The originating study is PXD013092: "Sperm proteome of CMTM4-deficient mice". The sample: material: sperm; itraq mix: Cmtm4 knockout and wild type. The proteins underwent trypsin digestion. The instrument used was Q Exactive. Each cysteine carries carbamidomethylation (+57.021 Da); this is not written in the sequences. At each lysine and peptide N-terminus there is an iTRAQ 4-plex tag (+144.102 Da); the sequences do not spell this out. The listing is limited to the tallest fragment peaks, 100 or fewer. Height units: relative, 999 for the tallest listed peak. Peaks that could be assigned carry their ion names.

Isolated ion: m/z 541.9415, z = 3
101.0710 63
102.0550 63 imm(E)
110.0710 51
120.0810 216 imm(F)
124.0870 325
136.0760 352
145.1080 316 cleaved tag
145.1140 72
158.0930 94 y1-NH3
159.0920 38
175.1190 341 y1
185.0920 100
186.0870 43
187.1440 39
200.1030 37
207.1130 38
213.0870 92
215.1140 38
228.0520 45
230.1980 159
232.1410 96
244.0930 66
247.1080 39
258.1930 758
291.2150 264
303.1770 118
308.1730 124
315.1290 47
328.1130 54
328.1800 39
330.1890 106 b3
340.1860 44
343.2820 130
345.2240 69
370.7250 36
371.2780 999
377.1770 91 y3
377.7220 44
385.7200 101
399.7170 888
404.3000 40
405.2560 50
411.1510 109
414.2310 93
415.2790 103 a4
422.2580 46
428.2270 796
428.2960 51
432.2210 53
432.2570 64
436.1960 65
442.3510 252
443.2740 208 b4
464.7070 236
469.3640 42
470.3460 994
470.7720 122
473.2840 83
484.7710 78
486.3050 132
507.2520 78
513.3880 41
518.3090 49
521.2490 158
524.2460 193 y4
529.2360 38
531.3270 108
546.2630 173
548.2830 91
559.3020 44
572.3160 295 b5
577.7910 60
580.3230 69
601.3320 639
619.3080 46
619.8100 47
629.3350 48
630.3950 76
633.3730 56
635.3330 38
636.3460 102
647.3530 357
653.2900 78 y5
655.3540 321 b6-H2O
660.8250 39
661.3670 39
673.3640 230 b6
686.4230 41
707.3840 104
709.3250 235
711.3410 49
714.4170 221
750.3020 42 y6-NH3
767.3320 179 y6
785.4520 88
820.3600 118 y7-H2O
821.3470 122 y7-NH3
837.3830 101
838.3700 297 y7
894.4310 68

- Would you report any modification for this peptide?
  No reportable modification.

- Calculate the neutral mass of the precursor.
  In daltons, 1622.803, from (m/z − 1.00728) × 3.

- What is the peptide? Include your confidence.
  1. AGGIETIANEFSDR	99%

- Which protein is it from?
  Heat shock protein 105 kDa (Hsph1, Q61699), residues 20 to 33.

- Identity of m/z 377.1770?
  m/z: 377.1770 | Ion: y3 | Description: the last 3 residues (SDR), charge 1+